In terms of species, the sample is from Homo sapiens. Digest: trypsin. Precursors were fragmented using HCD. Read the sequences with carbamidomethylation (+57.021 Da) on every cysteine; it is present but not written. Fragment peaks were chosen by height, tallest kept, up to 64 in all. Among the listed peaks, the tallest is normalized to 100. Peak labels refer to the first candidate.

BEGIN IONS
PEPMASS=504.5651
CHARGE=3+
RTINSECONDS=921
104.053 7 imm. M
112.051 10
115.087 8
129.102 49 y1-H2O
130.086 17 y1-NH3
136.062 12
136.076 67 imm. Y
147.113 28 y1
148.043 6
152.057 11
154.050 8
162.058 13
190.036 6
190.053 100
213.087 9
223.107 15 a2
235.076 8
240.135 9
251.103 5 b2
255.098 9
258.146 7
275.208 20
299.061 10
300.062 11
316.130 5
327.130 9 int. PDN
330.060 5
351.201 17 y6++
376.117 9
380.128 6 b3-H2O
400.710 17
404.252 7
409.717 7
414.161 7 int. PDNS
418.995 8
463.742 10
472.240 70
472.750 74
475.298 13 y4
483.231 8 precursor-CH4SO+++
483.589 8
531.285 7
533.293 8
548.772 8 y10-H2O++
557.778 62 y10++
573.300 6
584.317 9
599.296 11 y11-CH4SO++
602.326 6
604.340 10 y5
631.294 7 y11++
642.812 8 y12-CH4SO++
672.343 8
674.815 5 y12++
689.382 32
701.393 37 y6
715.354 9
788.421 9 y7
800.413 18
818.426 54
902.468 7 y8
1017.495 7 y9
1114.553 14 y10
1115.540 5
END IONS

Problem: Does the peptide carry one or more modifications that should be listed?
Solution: Yes, the following: oxidation on M3.

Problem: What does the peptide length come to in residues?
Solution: 13 amino acid residues.

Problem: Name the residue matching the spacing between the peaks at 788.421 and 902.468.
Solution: For a gap of 114.047, the match is asparagine (N), with residue mass 114.043.

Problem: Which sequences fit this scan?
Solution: YSM(+15.99)PDNSPETRAK 99%

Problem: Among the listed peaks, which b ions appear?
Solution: b2.

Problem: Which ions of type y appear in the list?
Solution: y1, y4, y5, y6, y7, y8, y9, y10, y11 and y12.